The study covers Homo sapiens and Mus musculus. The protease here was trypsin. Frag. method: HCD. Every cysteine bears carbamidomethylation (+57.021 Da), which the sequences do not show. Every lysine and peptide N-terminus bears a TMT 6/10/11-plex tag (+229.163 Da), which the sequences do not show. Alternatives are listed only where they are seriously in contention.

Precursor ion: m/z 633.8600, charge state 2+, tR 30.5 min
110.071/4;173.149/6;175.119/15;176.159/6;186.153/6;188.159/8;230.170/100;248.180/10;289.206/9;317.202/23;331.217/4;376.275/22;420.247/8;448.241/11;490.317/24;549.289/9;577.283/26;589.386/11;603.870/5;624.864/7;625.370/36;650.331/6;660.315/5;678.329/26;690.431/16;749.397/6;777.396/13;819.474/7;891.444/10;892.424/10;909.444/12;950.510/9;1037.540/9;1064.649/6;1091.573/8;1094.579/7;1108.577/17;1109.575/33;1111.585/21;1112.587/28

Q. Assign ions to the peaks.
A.
- 376.275: y1 +K
- 490.317: y2 +N
- 589.386: y3 +V
- 690.431: y4 +T
- 819.474: y5 +E
- 950.510: y6 +M
- 317.202: b1 +S
- 448.241: b2 +M
- 577.283: b3 +E
- 678.329: b4 +T
- 777.396: b5 +V
- 891.444: b6 +N
- 660.315: b4-H2O
- 289.206: a1
- 420.247: a2
- 549.289: a3
- 650.331: a4
- 230.170: tag ion

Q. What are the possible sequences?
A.
#1 SMETVNK (99%)

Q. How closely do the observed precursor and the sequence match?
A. Expected m/z 633.8600; deviation -0.1 ppm.

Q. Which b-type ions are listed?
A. b1, b2, b3, b4, b5 and b6.

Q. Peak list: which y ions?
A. y1, y2, y3, y4, y5 and y6.